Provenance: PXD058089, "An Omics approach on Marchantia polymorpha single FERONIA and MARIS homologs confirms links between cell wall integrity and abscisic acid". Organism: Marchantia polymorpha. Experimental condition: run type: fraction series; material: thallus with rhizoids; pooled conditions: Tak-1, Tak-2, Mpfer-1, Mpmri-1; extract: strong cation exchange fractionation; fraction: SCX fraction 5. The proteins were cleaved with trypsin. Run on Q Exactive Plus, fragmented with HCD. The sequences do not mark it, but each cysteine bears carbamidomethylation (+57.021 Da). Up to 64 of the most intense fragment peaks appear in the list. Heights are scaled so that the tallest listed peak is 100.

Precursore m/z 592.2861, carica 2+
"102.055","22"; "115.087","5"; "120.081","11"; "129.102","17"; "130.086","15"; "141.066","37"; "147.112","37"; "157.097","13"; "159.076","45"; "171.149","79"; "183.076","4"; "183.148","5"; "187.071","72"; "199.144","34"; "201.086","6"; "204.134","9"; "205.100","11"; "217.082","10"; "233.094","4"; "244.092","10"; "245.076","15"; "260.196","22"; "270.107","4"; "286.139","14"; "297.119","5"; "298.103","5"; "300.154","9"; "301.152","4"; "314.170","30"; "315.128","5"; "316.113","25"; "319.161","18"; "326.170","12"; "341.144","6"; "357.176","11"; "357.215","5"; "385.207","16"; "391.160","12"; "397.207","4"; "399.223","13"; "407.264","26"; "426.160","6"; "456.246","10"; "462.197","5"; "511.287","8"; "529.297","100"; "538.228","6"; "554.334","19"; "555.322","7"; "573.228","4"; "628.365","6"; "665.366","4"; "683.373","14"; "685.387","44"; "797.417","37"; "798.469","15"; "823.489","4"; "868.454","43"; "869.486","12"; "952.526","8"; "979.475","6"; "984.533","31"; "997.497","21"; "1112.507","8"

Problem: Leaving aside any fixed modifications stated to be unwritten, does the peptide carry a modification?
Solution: No, nothing to report.

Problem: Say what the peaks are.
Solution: 102.055 [Imm-E], 120.081 [Imm-F], 129.102 [y1-H2O], 130.086 [y1-NH3], 147.112 [y1], 159.076 [a2], 187.071 [b2], 260.196 [y2], 297.119 [int. EAN-H2O], 298.103 [b3-H2O], 315.128 [int. EAN], 316.113 [b3], 391.160 [int. NEF], 407.264 [y3], 462.197 [int. ANEF], 538.228 [int. NEFF], 554.334 [y4], 665.366 [y5-H2O], 683.373 [y5], 797.417 [y6], 868.454 [y7], 997.497 [y8]

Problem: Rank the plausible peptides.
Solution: ADEANEFFLK - near certain, 99%
Apparently also in the isolation window: VVDALGVPIDGK, charge 2, m/z 591.84; its peaks: 199.144 [b2], 204.134 [y2], 314.170 [b3], 319.161 [y3], 385.207 [b4], 529.297 [y5], 628.365 [y6], 685.387 [y7], 798.469 [y8], 984.533 [y10]